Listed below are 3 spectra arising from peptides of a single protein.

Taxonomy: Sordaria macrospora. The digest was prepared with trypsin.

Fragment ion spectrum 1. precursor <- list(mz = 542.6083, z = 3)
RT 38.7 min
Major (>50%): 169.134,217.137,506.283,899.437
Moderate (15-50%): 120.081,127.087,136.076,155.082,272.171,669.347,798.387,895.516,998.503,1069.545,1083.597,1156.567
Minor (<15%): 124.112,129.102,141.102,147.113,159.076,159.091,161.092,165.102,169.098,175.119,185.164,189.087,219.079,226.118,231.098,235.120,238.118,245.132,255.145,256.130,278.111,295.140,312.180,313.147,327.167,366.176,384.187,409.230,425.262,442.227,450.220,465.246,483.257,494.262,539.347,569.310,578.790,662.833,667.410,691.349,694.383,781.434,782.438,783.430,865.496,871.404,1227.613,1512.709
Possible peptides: {"LMGPASAVTEYPHPR": "very strong"}
Peak identities: 899.44 (y7), 506.28 (y4), 217.14 (a2), 998.50 (y8), 669.35 (y5), 798.39 (y6), 272.17 (y2), 1156.57 (y10), 136.08 (immonium Y), 1069.55 (y9), 155.08 (int GP), 127.09 (int GP-CO), 175.12 (y1), 226.12 (int GPA), 245.13 (b2), 1227.61 (y11), 409.23 (y3), 327.17 (int PASA), 169.10 (int PA), 691.35 (y13^2+), 141.10 (int PA-CO), 231.10 (int TE), 450.22 (y7^2+), 238.12 (int PAS-H2O), 159.08 (int AS), 578.79 (y10^2+), 256.13 (int PAS), 662.83 (y12^2+), 235.12 (int PH), 442.23 (y12^3+), 255.15 (y2-NH3)

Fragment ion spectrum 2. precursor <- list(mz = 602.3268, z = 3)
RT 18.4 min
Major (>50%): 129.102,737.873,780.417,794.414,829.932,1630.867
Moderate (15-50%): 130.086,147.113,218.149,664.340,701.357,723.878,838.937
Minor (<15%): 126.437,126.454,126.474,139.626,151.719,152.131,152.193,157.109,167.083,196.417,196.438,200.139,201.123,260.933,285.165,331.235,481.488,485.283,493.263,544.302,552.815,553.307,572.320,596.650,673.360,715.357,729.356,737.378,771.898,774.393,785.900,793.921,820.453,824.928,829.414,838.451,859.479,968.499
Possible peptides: {"RQSLSEQRPSTGFIAK": "very strong"}
Peak identities: 737.87 (b13^2+), 1630.87 (y15-H2O), 794.41 (b14^2+), 829.93 (b15^2+), 129.10 (y1-H2O), 218.15 (y2), 147.11 (y1), 664.34 (b12^2+), 130.09 (y1-NH3), 701.36 (b6), 552.82 (y10^2+), 200.14 (y2-H2O), 493.26 (b8^2+), 820.45 (y8), 673.36 (a6), 729.36 (b13-NH3^2+), 596.65 (precursor-NH3^3+), 331.24 (y3), 201.12 (y2-NH3), 785.90 (b14-NH3^2+), 544.30 (y10-NH3^2+), 968.50 (b8-NH3), 572.32 (b5), 829.41 (b7), 485.28 (b4), 824.93 (y15^2+), 285.17 (b2)

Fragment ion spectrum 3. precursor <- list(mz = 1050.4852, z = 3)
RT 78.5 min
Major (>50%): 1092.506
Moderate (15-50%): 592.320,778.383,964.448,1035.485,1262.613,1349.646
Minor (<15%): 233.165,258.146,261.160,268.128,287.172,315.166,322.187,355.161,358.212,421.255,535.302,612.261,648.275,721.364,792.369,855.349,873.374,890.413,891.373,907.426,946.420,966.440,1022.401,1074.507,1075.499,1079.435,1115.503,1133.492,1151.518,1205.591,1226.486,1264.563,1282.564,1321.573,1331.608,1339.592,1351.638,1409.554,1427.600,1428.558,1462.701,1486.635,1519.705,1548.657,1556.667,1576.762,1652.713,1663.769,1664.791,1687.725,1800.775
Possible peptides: {"LFPSTSSSTGGEMGFSGGISGIGAGEGEGNVFR": "very strong"}
Peak identities: 1092.51 (y11), 964.45 (y9), 1349.65 (y14), 778.38 (y7), 1262.61 (y13), 1035.49 (y10), 592.32 (y5), 907.43 (y8), 1205.59 (y12), 322.19 (y2), 1151.52 (b12), 233.17 (a2), 1576.76 (y17), 721.36 (y6), 261.16 (b2), 1339.59 (b14), 1687.73 (b18), 535.30 (y4), 421.26 (y3), 1282.56 (b13), 315.17 (int SGGI), 1321.57 (b14-H2O), 258.15 (int GIS), 358.21 (b3)

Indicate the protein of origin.
Conidiation-specific expression protein (SMACR_04887, A0A8S8ZHG7).

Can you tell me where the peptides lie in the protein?
LFPSTSSSTGGEMGFSGGISGIGAGEGEGNVFR (126-158), LMGPASAVTEYPHPR (176-190), RQSLSEQRPSTGFIAK (215-230).

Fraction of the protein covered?
26% of the protein: 64 of 243 residues.